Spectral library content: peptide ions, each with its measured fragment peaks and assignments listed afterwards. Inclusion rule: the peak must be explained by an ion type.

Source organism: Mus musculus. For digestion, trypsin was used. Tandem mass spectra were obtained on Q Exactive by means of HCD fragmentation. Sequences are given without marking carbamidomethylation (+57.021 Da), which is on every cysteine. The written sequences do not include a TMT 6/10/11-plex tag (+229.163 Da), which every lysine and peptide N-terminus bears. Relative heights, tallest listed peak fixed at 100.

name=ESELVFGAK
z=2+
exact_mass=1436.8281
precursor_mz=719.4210
# Peak m/z  I(rel)  annotation
120.081  10  imm(F)
230.170  100  tag ion
330.166  4  int SEL
331.218  19  a1
359.213  28  b1
376.276  44  y1
418.250  6  a2
446.245  15  b2
447.313  16  y2
504.335  34  y3
547.293  14  a3
557.276  4  b3-H2O
575.288  56  b3
651.403  39  y4
660.377  11  a4
688.371  50  b4
710.413  4  precursor-H2O^2+
750.471  12  y5
759.444  6  a5
787.439  30  b5
863.556  8  y6
934.510  8  b6
991.529  7  b7
1079.629  6  y8
Est. probability: 99%

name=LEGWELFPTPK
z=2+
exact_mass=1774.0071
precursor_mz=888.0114
# Peak m/z  I(rel)  annotation
120.081  6  imm(F)
159.092  2  imm(W)
230.170  76  tag ion
244.108  2  int GW
315.260  15  a1
343.255  23  b1
373.151  3  int EGW
376.276  18  y1
444.302  11  a2
455.319  2  y2-H2O
472.298  23  b2
473.329  100  y2
529.319  17  b3
574.376  4  y3
653.419  4  y4-H2O
671.430  33  y4
687.403  17  a4
715.398  14  b4
816.446  7  a5
818.500  8  y5
844.441  45  b5
929.529  4  a6
931.579  2  y6
957.525  26  b6
1076.594  5  a7
1104.594  13  b7
Est. probability: 99%

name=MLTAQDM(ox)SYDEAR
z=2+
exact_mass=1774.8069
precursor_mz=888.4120
# Peak m/z  I(rel)  annotation
136.076  6  imm(Y)
158.092  8  y1-NH3
175.119  22  y1
230.170  100  tag ion
246.156  29  y2
333.216  16  a1
361.210  40  b1
375.198  28  y3
446.298  7  a2
474.292  26  b2
575.339  15  b3
646.380  10  b4
774.438  6  b5
823.358  22  y7-CH4SO
856.410  28  precursor-CH4SO^2+
1238.531  7  y11-CH4SO
Est. probability: 99%

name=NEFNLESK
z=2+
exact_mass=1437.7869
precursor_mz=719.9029
# Peak m/z  I(rel)  annotation
230.171  100  tag ion
316.219  12  a1
344.214  36  b1
376.276  22  y1
445.262  26  a2
463.308  52  y2
473.257  49  b2
574.344  4  y3-H2O
592.356  18  y3
620.325  19  b3
705.435  14  y4
706.373  6  a4
710.898  6  precursor-H2O^2+
711.391  13  precursor-NH3^2+
734.367  35  b4
802.454  4  y5-NH3
819.473  15  y5
847.453  15  b5
966.546  13  y6
976.495  20  b6
1095.595  5  y7
Est. probability: 99%

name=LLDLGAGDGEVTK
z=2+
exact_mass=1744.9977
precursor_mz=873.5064
# Peak m/z  I(rel)  annotation
102.055  3  imm(E)
230.170  100  tag ion
315.259  25  a1
343.254  46  b1
376.275  27  y1
428.343  6  a2
456.338  20  b2
477.323  27  y2
571.365  87  b3
576.391  15  y3
684.449  9  b4
741.471  14  b5
762.455  36  y5
812.505  5  b6
864.999  3  precursor-NH3^2+
869.530  3  b7
877.481  3  y6
934.503  10  y7
984.556  17  b8
1005.542  3  y8
1062.564  10  y9
1170.620  5  b10
1175.648  12  y10
1290.676  4  y11
1403.756  3  y12
Est. probability: 99%